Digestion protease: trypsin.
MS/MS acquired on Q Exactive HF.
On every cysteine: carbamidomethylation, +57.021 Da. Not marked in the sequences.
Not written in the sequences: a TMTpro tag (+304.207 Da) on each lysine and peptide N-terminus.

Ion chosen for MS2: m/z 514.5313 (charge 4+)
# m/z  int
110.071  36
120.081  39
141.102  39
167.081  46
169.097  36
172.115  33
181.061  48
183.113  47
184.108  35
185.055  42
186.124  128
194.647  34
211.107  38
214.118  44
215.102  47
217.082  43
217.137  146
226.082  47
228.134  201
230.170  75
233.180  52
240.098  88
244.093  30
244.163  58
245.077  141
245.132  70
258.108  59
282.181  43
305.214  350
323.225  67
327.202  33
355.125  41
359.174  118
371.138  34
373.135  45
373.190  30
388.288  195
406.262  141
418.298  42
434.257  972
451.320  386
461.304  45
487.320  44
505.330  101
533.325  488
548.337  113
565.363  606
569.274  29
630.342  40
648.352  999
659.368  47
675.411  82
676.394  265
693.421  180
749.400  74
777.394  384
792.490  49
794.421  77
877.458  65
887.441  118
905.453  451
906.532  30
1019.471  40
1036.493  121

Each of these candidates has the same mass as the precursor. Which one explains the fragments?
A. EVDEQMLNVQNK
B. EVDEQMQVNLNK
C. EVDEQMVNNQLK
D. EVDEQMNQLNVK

Chosen: A (EVDEQMLNVQNK). Matched b and y ions stand at 11 for A, 9 for B, 7 for C and 7 for D.

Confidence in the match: 0.99
Ion assignments: 451.320 y1; 565.363 y2; 693.421 y3; 792.490 y4; 906.532 y5; 434.257 b1; 533.325 b2; 648.352 b3; 777.394 b4; 905.453 b5; 1036.493 b6; 548.337 y2-NH3; 675.411 y3-H2O; 676.394 y3-NH3; 630.342 b3-H2O; 887.441 b5-H2O; 1019.471 b6-NH3; 406.262 a1; 505.330 a2; 749.400 a4; 877.458 a5; 186.124 NV-CO internal; 214.118 NV internal; 215.102 VD internal; 217.082 DE-CO internal; 217.137 ML-CO internal; 228.134 LN internal; 240.098 EQ-H2O internal; 245.077 DE internal; 245.132 ML internal; 258.108 EQ internal; 327.202 LNV internal; 355.125 DEQ-H2O internal; 359.174 MLN internal; 373.135 DEQ internal; 373.190 QML internal; 305.214 cleaved tag